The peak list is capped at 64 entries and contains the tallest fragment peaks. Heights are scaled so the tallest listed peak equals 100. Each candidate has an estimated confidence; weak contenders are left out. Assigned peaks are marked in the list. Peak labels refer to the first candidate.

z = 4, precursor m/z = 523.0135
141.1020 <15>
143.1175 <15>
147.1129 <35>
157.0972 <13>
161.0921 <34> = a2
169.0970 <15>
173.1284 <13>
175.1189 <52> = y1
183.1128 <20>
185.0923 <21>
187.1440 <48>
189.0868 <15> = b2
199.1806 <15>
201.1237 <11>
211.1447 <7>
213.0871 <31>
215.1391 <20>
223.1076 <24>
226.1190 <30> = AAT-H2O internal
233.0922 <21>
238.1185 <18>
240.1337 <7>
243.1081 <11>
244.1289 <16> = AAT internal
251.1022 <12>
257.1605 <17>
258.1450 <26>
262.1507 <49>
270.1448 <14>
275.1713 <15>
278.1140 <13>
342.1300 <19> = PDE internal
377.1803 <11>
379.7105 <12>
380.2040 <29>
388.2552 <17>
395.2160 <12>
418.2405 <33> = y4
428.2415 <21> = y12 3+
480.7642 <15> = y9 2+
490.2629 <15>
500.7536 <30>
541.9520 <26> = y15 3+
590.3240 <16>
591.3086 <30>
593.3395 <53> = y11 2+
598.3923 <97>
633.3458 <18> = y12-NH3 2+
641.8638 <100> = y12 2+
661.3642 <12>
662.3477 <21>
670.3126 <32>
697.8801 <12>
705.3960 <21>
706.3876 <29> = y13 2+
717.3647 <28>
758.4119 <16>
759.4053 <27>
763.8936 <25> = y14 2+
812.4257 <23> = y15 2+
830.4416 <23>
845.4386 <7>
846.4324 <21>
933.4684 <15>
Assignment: TSYNPDEPPKTGRIDAATR
Certainty: very high
Close rivals: none found
Mods: none
Precursor mass error: +0.6 ppm
Intensity explained: 34%
Backbone bonds with an ion: 9 of 18
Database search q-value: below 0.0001
Source protein: Fibrinogen gamma chain (FGG, F6W2Y1)
Organism: Equus caballus
Measured neutral mass: 2088.025 Da

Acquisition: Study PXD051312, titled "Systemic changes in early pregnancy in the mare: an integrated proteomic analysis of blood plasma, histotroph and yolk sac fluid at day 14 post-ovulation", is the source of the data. Organism(s): Equus caballus. Proteins were digested with trypsin. Fragmentation was done with HCD.